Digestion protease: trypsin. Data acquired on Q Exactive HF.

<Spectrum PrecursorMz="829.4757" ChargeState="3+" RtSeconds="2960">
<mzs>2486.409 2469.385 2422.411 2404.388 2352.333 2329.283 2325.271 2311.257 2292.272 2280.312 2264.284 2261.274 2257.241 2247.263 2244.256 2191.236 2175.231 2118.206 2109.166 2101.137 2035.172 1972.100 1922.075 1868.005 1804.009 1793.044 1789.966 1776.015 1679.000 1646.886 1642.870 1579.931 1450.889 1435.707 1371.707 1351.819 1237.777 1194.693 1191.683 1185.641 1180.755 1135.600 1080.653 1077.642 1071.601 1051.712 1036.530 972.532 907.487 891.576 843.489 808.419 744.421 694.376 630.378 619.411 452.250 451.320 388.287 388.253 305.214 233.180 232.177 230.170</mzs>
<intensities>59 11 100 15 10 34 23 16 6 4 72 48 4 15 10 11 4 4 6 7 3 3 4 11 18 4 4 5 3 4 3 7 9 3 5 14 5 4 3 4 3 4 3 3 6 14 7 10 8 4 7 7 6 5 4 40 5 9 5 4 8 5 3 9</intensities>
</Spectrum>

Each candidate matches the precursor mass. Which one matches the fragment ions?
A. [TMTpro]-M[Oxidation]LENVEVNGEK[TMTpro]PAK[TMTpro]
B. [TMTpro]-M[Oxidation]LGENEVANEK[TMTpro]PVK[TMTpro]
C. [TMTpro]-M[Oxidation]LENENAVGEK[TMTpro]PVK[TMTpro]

Answer: A ([TMTpro]-M[Oxidation]LENVEVNGEK[TMTpro]PAK[TMTpro]). Looking at matched b and y ions, we get 20 for A, 4 for B and 8 for C.

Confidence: near certain, 99%
Peak labels:
intact tag: 305.21
y1: 451.32
b1: 452.25
y3: 619.41
b3-CH4SO: 630.38
b3: 694.38
b4-CH4SO: 744.42
b4: 808.42
b5-CH4SO: 843.49
b5: 907.49
b6-CH4SO: 972.53
b6: 1036.53
y4: 1051.71
b7-CH4SO: 1071.60
b7: 1135.60
y5: 1180.76
b8-CH4SO: 1185.64
y6: 1237.78
y7: 1351.82
b10-CH4SO: 1371.71
b10: 1435.71
y8: 1450.89
y9: 1579.93
y10: 1679.00
y11-NH3: 1776.02
y11: 1793.04
b11-CH4SO: 1804.01
b11: 1868.01
y12: 1922.08
b13-CH4SO: 1972.10
y13: 2035.17
prec: 2486.41